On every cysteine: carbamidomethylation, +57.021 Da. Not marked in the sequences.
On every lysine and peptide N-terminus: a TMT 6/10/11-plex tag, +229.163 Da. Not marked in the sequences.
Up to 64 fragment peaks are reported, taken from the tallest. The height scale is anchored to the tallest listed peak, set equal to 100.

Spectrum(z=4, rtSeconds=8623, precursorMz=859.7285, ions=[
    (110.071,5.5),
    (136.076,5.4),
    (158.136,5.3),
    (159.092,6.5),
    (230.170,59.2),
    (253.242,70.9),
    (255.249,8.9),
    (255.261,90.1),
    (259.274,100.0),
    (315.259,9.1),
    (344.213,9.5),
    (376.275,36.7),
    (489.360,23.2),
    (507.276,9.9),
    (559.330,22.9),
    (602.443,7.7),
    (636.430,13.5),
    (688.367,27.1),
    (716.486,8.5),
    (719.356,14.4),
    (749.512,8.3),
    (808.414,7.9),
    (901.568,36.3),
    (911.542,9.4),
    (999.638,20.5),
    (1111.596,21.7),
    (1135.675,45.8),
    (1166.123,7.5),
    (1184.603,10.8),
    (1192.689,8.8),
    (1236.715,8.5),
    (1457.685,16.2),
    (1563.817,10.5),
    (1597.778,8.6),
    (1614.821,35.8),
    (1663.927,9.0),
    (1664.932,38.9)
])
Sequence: LTDEIRDEIANDPMKTPHGQNLLK
Probability: 0.90
Elemental formula: C141[13C]12H254N37[15N]3O46S
Monoisotopic mass: 3434.8800 Da
Matched intensity: 42%
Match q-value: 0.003
Neutral mass: 3434.885 Da
What each peak is:
| m/z | ion |
|---|---|
| 110.071 | imm. H |
| 230.170 | tag ion |
| 315.259 | a1+ |
| 376.275 | y1+ |
| 489.360 | y2+ |
| 559.330 | b3+ |
| 602.443 | y3+ |
| 688.367 | b4+ |
| 716.486 | y4+ |
| 901.568 | y6+ |
| 911.542 | y12++ |
| 1135.675 | y8+ |
| 1184.603 | b8-NH3+ |
| 1236.715 | y9+ |
| 1597.778 | b12-NH3+ |
| 1614.821 | b12+ |

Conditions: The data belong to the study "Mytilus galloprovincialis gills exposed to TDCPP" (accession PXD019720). The biological material was derived from Mytilus galloprovincialis. Sample details: run type: fraction series; material: gills; mixed conditions: control, solvent control (acetone) and TDCPP 10 µg/L at 7 and 28 days; extract: high pH reversed-phase peptide fraction; fraction: fraction 5. The digestion used trypsin. The instrument in this experiment was LTQ Orbitrap Elite.